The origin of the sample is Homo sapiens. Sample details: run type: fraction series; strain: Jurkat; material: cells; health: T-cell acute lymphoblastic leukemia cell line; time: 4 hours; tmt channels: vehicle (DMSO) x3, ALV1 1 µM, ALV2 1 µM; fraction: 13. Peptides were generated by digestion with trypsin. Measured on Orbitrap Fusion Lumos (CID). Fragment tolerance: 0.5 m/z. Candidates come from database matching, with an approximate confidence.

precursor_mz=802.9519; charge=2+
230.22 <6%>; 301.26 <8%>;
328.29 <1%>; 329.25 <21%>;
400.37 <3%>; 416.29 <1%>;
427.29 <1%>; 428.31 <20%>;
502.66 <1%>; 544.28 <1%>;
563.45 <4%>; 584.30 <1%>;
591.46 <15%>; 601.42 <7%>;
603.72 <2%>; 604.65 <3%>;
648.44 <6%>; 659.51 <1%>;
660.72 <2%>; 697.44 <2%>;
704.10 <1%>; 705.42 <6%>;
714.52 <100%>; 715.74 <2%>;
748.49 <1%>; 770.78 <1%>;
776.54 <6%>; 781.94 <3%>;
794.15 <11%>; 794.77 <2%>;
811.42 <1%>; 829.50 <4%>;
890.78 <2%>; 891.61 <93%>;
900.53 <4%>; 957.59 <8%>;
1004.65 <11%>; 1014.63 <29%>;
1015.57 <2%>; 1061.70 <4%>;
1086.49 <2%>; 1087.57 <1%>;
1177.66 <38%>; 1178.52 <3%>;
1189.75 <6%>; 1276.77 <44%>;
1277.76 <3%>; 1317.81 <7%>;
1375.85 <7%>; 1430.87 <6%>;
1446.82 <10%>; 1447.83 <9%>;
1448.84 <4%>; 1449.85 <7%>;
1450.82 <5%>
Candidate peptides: {"(tmt)-VVYGGADIGQQIR": "very strong"}
PTMs: a TMT 6/10/11-plex tag on the N-terminus
Elemental formula: C68[13C]4H118N19[15N]O21
Precursor error: +0.5 ppm
Intensity explained: 86%
Annotated peaks:
601.42 → y5
714.52 → y6
829.50 → y7
900.53 → y8
957.59 → y9
1014.63 → y10
1177.66 → y11
1276.77 → y12
329.25 → b1
428.31 → b2
591.46 → b3
648.44 → b4
705.42 → b5
776.54 → b6
891.61 → b7
1004.65 → b8
1061.70 → b9
1189.75 → b10
1317.81 → b11
1430.87 → b12
697.44 → y6-NH3
301.26 → a1
400.37 → a2
563.45 → a3
794.15 → precursor-H2O++
1015.57 → y10 isotope
1178.52 → y11 isotope
1277.76 → y12 isotope